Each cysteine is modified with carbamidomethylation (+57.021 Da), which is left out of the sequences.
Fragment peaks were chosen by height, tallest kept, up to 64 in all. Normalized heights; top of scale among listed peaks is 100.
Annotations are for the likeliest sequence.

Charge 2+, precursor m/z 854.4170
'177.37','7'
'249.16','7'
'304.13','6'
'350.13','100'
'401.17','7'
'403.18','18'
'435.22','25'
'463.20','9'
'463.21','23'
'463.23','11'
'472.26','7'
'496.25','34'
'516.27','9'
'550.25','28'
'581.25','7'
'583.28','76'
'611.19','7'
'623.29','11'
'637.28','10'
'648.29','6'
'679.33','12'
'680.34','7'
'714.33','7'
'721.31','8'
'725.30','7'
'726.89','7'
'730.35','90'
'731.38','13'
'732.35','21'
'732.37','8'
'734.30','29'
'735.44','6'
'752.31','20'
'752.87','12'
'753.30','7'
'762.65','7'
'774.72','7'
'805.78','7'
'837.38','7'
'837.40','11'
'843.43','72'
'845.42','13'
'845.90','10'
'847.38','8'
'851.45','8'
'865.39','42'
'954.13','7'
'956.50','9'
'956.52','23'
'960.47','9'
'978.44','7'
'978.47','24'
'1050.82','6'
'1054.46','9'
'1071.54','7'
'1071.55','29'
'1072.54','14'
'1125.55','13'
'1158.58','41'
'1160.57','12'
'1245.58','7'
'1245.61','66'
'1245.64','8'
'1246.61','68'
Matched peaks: 350.13 [b3], 403.18 [int ISSD], 435.22 [a4], 463.21 [b4], 496.25 [y4], 550.25 [b5], 583.28 [y5], 637.28 [b6], 730.35 [y6], 734.30 [b7-H2O], 752.31 [b7], 752.87 [y13-NH3 2+], 843.43 [y7], 845.42 [parent-H2O 2+], 845.90 [parent-NH3 2+], 847.38 [b8-H2O], 865.39 [b8], 956.52 [y8], 960.47 [b9-H2O], 978.47 [b9], 1071.55 [y9], 1125.55 [b10], 1158.58 [y10], 1245.61 [y11], 1246.61 [y11 isotope]
ID: GEYISSDILFSGTYR - 99%
Elemental formula: C77H114N18O26
Intensity explained: 73%
Backbone bonds with an ion: 9 of 14
Protein's organism: Candidatus Lokiarchaeum

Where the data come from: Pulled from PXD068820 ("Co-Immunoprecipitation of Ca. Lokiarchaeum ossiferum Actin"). The sample is from Candidatus Lokiarchaeum ossiferum. Conditions of this sample: material: formaldehyde-crosslinked cell lysate; treatment: IgG beads (control); extract: immunoprecipitation, on-bead digest. Enzymatic digestion was performed using trypsin. These spectra were measured on timsTOF HT.